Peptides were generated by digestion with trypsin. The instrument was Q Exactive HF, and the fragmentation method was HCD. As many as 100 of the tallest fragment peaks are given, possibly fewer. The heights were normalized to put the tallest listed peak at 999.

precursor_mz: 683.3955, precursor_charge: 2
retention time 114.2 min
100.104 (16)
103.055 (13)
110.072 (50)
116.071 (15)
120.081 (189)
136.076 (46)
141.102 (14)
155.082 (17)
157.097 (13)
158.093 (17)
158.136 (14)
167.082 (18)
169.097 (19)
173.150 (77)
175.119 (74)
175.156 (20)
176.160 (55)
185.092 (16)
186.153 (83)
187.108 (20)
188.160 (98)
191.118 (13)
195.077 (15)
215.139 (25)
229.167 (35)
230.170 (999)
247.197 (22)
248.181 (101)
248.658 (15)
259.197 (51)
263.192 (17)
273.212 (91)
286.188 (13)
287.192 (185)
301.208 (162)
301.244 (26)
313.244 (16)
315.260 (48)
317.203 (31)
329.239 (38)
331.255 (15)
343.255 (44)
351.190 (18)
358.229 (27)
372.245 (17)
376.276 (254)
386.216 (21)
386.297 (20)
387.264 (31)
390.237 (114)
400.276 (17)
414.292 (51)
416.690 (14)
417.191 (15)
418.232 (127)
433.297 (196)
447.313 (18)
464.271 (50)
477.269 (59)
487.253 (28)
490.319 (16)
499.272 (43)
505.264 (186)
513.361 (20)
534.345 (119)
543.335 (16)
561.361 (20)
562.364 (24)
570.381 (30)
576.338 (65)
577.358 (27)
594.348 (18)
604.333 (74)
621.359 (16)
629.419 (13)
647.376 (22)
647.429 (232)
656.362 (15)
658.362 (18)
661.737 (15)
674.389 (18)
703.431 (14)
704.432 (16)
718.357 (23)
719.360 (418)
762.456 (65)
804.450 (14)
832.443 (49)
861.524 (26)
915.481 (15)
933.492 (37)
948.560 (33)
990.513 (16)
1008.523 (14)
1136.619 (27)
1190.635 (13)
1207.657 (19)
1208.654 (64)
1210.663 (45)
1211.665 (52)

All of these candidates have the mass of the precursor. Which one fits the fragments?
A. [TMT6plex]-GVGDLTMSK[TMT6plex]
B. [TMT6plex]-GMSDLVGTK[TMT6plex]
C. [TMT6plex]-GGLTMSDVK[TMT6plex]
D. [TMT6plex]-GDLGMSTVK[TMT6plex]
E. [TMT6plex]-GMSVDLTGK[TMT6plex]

Choice E ([TMT6plex]-GMSVDLTGK[TMT6plex]). How many b and y ions does each candidate match? 4 for A, 9 for B, 3 for C, 3 for D and 15 for E.

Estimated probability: 0.99
Interpreted peaks:
| m/z | ion |
|---|---|
| 230.170 | whole tag |
| 259.197 | a1+ |
| 287.192 | b1+ |
| 376.276 | y1+ |
| 390.237 | a2+ |
| 418.232 | b2+ |
| 433.297 | y2+ |
| 477.269 | a3+ |
| 487.253 | b3-H2O+ |
| 505.264 | b3+ |
| 534.345 | y3+ |
| 576.338 | a4+ |
| 604.333 | b4+ |
| 629.419 | y4-H2O+ |
| 647.429 | y4+ |
| 674.389 | precursor-H2O++ |
| 719.360 | b5+ |
| 762.456 | y5+ |
| 804.450 | a6+ |
| 832.443 | b6+ |
| 861.524 | y6+ |
| 915.481 | b7-H2O+ |
| 933.492 | b7+ |
| 948.560 | y7+ |
| 990.513 | b8+ |